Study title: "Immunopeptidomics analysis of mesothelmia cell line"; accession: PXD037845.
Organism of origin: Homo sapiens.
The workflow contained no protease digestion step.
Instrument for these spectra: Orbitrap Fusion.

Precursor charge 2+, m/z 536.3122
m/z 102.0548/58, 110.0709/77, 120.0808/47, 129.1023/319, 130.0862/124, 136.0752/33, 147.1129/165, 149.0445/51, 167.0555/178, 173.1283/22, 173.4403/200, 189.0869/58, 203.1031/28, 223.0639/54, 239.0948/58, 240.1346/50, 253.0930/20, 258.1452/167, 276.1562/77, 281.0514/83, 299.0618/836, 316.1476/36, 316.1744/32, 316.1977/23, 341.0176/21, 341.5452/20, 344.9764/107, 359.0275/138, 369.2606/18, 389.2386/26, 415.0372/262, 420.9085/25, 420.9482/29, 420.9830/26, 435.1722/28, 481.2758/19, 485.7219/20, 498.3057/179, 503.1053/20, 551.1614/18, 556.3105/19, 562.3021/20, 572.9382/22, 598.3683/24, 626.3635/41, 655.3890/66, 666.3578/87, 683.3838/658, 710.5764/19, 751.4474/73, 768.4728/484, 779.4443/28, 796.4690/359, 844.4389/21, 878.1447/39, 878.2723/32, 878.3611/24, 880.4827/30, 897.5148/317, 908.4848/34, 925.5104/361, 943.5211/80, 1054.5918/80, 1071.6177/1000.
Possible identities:
- RVLEQGLEK, probability 99%
PTMs: none | Calculated mass: 1070.6084 Da | Mass error: +1.3 ppm | Matched intensity: 60% | Precursor neutral mass: 1070.610 Da | Order not fixed by the main ion series: R1-L3
Assigned peaks:
immonium E	102.0548
y1-H2O	129.1023
y1-NH3	130.0862
y1	147.1129
y2-H2O	258.1452
y2	276.1562
b3	369.2606
y3	389.2386
b4-NH3	481.2758
b4	498.3057
y5-H2O	556.3105
a5	598.3683
b5	626.3635
a6	655.3890
b6-NH3	666.3578
b6	683.3838
a7	768.4728
b7-NH3	779.4443
b7	796.4690
a8	897.5148
b8-NH3	908.4848
b8	925.5104
precursor	1071.6177